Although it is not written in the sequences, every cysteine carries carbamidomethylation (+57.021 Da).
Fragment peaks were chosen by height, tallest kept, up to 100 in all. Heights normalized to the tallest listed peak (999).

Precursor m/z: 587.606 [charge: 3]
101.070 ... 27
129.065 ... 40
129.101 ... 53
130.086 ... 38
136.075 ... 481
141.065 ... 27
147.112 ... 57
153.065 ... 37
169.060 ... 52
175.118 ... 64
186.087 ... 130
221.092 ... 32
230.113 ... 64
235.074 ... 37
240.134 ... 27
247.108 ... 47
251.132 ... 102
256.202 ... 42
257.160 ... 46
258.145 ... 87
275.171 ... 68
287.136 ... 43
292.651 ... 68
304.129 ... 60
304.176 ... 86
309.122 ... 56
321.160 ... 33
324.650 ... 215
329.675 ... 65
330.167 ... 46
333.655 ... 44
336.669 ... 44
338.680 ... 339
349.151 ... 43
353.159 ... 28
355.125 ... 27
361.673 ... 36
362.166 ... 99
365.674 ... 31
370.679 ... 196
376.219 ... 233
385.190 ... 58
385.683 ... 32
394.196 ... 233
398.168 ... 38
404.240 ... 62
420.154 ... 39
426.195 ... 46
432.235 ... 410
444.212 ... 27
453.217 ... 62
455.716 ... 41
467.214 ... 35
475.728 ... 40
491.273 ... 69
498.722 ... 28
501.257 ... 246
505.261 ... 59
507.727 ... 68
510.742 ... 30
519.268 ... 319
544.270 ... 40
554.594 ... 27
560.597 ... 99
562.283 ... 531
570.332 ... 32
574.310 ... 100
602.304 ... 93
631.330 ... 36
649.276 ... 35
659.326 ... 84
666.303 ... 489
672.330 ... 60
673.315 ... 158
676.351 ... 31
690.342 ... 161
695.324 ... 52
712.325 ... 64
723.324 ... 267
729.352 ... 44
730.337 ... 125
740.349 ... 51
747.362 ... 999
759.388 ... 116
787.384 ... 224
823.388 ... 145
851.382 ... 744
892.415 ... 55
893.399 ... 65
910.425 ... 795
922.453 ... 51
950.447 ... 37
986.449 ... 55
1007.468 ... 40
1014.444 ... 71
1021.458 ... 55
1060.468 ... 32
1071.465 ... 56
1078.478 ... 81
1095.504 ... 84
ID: RFQSM(+15.99)GQYGQGETQK
Certainty: secure, 99%
Calculated mass: 1759.7948 Da | Share of listed intensity explained: 79% | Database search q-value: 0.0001 | Source protein: LOW protein: ammonium transporter 1-like protein (KIW84_063833, A0A9D4WAY2) | Protein positions: 176-190 | Species: Pisum sativum | Stretches of unproven order: R1-F2
Peak labels: 147.11 = y1, 275.17 = y2, 376.22 = y3, 505.26 = y4, 562.28 = y5, 690.34 = y6, 747.36 = y7, 910.43 = y8, 455.72 = y8 2+, 1095.50 = y10, 304.18 = b2, 432.24 = b3, 519.27 = b4, 666.30 = b5, 333.66 = b5 2+, 723.32 = b6, 362.17 = b6 2+, 851.38 = b7, 426.20 = b7 2+, 1014.44 = b8, 507.73 = b8 2+, 1071.47 = b9, 129.10 = y1-H2O, 130.09 = y1-NH3, 257.16 = y2-H2O, 258.15 = y2-NH3, 544.27 = y5-H2O, 672.33 = y6-H2O, 673.32 = y6-NH3, 336.67 = y6-H2O 2+, 729.35 = y7-H2O, 730.34 = y7-NH3, 365.67 = y7-NH3 2+, 892.42 = y8-H2O, 893.40 = y8-NH3, 1021.46 = y9-NH3, 510.74 = y9-H2O 2+, 1078.48 = y10-NH3, 501.26 = b4-H2O, 251.13 = b4-H2O 2+, 602.30 = b5-CH4SO, 649.28 = b5-NH3, 324.65 = b5-H2O 2+, 659.33 = b6-CH4SO, 353.16 = b6-H2O 2+, 787.38 = b7-CH4SO, 950.45 = b8-CH4SO, 498.72 = b8-H2O 2+, 1007.47 = b9-CH4SO, 404.24 = a3, 491.27 = a4, 695.32 = a6, 823.39 = a7, 986.45 = a8, 186.09 = internal GQ, 221.09 = internal YG, 230.11 = internal TQ, 235.07 = internal SM(+15.99), 349.15 = internal GQY, 420.15 = internal QSM(+15.99)G, 101.07 = imm(Q), 136.08 = imm(Y)

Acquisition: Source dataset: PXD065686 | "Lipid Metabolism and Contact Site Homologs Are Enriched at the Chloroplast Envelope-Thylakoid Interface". Sample source (organism): Lathyrus oleraceus. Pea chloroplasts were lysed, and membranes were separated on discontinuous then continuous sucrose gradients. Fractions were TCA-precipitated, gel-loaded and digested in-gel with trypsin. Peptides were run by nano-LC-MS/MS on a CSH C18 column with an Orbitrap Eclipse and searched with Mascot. The sample: material: chloroplast membrane fraction; extract: sucrose gradient membrane fraction, in-gel tryptic digest. For digestion, trypsin was used. Which instrument? Orbitrap Eclipse.